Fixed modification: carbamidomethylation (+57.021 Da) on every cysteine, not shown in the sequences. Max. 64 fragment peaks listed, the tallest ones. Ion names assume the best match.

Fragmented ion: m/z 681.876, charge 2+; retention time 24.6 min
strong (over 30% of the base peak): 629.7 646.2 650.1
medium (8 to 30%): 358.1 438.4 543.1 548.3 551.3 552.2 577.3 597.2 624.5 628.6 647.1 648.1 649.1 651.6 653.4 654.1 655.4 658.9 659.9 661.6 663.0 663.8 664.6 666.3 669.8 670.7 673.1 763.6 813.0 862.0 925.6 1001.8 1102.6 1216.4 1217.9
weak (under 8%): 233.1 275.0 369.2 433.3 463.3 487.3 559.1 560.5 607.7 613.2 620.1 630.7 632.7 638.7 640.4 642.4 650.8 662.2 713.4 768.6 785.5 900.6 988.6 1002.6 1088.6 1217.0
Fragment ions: 275.0 = y2 +QK, 438.4 = y3 +Y, 551.3 = y4 +L, 650.1 = y5 +V, 763.6 = y6 +L, 900.6 = y7 +H, 1001.8 = y8 +T, 1102.6 = y9 +T, 713.4 = b6, 925.6 = b8 +VL, 1088.6 = b9 +Y, 1216.4 = b10 +Q, 233.1 = a2, 673.1 = precursor-H2O^2, 1002.6 = y8 isotope
Peptide call: M[+15.9949]LTTHLVLYQK (prob. 99%)
Modifications: oxidation on M1
Molecular formula: C62H103N15O17S
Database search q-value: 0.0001
Protein: Carbon monoxide dehydrogenase (B2M23_08405, A0AAC9W347)
Residues: 126-136
Taxon: Eubacterium limosum
Measured neutral mass: 1361.737 Da
Stretches of unproven order: M1-L2

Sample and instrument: This sample is of Eubacterium limosum origin. The sample: strain: ATCC 8486; material: cells; medium: defined medium with 50 mM proline betaine; treatment: growth substrate proline betaine. The digest was prepared with trypsin. Acquired on Orbitrap Fusion. Fragment m/z values are accurate only to about 0.5.